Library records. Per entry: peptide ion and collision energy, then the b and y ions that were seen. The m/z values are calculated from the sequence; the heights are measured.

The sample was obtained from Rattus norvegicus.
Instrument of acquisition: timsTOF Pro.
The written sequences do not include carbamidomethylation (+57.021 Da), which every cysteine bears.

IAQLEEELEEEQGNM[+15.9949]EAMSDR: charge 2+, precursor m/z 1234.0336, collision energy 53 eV
290.146 = 999 <y(2)>
426.271 = 192 <b(4)>
508.218 = 624 <y(4)>
555.314 = 490 <b(5)>
579.255 = 615 <y(5)>
684.356 = 500 <b(6)>
708.298 = 663 <y(6)>
813.399 = 884 <b(7)>
855.333 = 586 <y(7)>
926.483 = 355 <b(8)>
969.376 = 634 <y(8)>
1026.398 = 759 <y(9)>
1055.526 = 624 <b(9)>
1154.457 = 442 <y(10)>
1441.669 = 720 <b(12)>

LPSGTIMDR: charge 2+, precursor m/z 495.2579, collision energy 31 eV
421.186 = 235 <y(3)>
456.245 = 666 <b(5)>
534.270 = 725 <y(4)>
635.318 = 696 <y(5)>
692.340 = 607 <y(6)>
779.372 = 500 <y(7)>
815.397 = 255 <b(8)>
876.424 = 999 <y(8)>

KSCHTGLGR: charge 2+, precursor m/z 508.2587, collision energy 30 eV
216.134 = 505 <b(2)>
345.224 = 416 <y(3)>
376.165 = 109 <b(3)>
402.246 = 225 <y(4)>
503.294 = 839 <y(5)>
513.224 = 319 <b(4)>
614.271 = 159 <b(5)>
640.353 = 731 <y(6)>
784.377 = 233 <b(7)>
800.383 = 548 <y(7)>
841.398 = 264 <b(8)>
887.415 = 999 <y(8)>

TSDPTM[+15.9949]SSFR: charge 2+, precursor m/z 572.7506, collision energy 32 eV
304.114 = 659 <b(3)>
322.187 = 510 <y(2)>
496.251 = 510 <y(4)>
643.287 = 442 <y(5)>
649.250 = 482 <b(6)>
744.334 = 748 <y(6)>
841.387 = 999 <y(7)>
956.414 = 197 <y(8)>
1043.446 = 788 <y(9)>

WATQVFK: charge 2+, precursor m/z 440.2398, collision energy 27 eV
258.124 = 968 <b(2)>
294.181 = 609 <y(2)>
359.171 = 554 <b(3)>
393.250 = 734 <y(3)>
487.230 = 437 <b(4)>
521.308 = 562 <y(4)>
586.298 = 453 <b(5)>
622.356 = 929 <y(5)>
693.393 = 999 <y(6)>
733.367 = 359 <b(6)>

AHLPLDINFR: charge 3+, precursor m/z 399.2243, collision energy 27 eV
322.187 = 748 <y(2)>
419.240 = 313 <b(4)>
436.230 = 839 <y(3)>
532.324 = 502 <b(5)>
549.314 = 999 <y(4)>
647.351 = 116 <b(6)>
664.341 = 368 <y(5)>
760.435 = 380 <b(7)>
777.425 = 417 <y(6)>
874.478 = 159 <y(7)>

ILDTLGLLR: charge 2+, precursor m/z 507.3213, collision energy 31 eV
401.287 = 397 <y(3)>
458.309 = 999 <y(4)>
571.393 = 764 <y(5)>
672.440 = 610 <y(6)>
726.440 = 375 <b(7)>
787.467 = 889 <y(7)>
900.551 = 433 <y(8)>

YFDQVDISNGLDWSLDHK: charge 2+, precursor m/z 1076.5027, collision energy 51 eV
399.199 = 999 <y(3)>
426.166 = 754 <b(3)>
599.315 = 316 <y(5)>
653.293 = 673 <b(5)>
768.320 = 438 <b(6)>
785.394 = 204 <y(6)>
881.404 = 336 <b(7)>
968.436 = 581 <b(8)>
1013.505 = 428 <y(8)>
1070.526 = 224 <y(9)>

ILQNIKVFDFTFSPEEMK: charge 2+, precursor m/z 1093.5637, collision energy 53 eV
227.175 = 118 <b(2)>
278.153 = 68 <y(2)>
355.234 = 432 <b(3)>
407.196 = 147 <y(3)>
469.277 = 790 <b(4)>
536.238 = 87 <y(4)>
582.361 = 729 <b(5)>
633.291 = 999 <y(5)>
710.456 = 63 <b(6)>
720.323 = 553 <y(6)>
809.524 = 39 <b(7)>
867.392 = 356 <y(7)>
956.593 = 59 <b(8)>
968.439 = 284 <y(8)>
1071.620 = 55 <b(9)>
1115.508 = 159 <y(9)>
1218.688 = 38 <b(10)>
1230.535 = 157 <y(10)>
1319.736 = 60 <b(11)>
1377.603 = 260 <y(11)>
1476.672 = 127 <y(12)>
1553.836 = 23 <b(13)>
1604.766 = 58 <y(13)>